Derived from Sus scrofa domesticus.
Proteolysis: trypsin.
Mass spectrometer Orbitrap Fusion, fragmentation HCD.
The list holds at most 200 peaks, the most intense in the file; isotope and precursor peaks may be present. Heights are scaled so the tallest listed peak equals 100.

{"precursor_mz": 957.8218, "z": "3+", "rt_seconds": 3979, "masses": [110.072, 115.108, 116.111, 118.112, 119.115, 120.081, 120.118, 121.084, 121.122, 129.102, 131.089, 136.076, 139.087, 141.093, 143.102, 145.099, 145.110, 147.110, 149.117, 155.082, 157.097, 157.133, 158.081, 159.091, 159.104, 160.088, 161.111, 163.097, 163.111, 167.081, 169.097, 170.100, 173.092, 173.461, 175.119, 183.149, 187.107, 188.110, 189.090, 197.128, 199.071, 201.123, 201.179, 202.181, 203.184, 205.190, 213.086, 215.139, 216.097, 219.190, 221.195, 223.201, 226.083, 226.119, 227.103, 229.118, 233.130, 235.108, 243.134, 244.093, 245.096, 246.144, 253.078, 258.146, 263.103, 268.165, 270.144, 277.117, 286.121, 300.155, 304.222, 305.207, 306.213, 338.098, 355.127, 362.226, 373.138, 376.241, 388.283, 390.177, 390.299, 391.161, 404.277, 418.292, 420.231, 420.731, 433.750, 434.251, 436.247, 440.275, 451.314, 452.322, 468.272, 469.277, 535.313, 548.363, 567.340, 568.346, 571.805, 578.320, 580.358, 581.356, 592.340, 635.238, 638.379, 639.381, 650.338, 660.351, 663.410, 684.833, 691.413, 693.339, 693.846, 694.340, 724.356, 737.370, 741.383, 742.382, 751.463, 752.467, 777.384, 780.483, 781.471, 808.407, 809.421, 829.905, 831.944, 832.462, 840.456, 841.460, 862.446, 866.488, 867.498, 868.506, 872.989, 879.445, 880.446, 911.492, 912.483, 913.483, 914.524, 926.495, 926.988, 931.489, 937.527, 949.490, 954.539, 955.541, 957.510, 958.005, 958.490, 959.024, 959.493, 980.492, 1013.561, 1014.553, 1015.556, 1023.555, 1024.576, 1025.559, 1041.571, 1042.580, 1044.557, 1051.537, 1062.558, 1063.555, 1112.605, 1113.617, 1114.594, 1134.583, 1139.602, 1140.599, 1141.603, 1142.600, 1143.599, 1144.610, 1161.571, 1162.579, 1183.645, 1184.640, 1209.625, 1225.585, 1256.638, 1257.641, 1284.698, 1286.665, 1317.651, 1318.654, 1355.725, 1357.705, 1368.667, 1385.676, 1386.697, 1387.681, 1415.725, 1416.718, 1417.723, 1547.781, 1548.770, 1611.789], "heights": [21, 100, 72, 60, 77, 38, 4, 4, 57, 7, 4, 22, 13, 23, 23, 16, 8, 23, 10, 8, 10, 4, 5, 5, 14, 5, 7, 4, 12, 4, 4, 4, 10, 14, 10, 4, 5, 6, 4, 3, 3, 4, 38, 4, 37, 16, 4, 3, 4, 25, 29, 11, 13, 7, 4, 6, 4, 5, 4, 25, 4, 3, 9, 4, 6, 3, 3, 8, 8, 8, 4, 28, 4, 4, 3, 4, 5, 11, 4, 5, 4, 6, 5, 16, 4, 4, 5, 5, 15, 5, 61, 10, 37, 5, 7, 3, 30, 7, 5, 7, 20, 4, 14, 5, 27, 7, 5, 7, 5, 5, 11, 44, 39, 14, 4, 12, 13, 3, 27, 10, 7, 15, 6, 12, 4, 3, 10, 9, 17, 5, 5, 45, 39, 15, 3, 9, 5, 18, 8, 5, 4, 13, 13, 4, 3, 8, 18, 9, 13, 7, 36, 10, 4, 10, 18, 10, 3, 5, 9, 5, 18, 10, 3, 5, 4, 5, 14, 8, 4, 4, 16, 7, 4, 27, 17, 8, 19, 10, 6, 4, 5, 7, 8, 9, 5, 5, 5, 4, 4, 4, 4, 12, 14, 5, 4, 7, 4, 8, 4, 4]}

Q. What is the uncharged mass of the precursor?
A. Multiplying (m/z − 1.00728) by 3 gives a neutral mass of 2870.444 Da.

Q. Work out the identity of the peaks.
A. y1 = 451.314; y2 = 580.358; y4 = 780.483; y5^2 = 434.251; y6 = 954.539; y7 = 1041.571; y8 = 1112.605; y9 = 1183.645; y10 = 1284.698; y11 = 1355.725; y13^2 = 808.407; b1 = 468.272; b2 = 567.340; b3 = 638.379; b4 = 751.463; b5 = 866.488; b6 = 1013.561; b7 = 1142.600; b8 = 1256.638; b9 = 1385.676; y7-H2O = 1023.555; b9-NH3 = 1368.667; a1 = 440.275; int. ALD = 300.155; int. FEN = 391.161; Y immonium = 136.076; reporter ion = 115.108; reporter ion = 116.111; reporter ion = 118.112; reporter ion = 119.115; reporter ion = 120.118; reporter ion = 121.122; b1 13C = 469.277; b2 13C = 568.346; y2 13C = 581.356; b3 13C = 639.381; b4 13C = 752.467; b5 13C = 867.498; b5 13C2 = 868.506; y6 13C = 955.541; y7 13C = 1042.580; y8 13C = 1113.617; b7 13C = 1143.599; b7 13C2 = 1144.610; y9 13C = 1184.640; b8 13C = 1257.641

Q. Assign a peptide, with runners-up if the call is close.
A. [+304.2054]-YVALDFENEMATAASSSSLEK[+304.2054]
Certainty: very strong

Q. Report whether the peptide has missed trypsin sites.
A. No, none.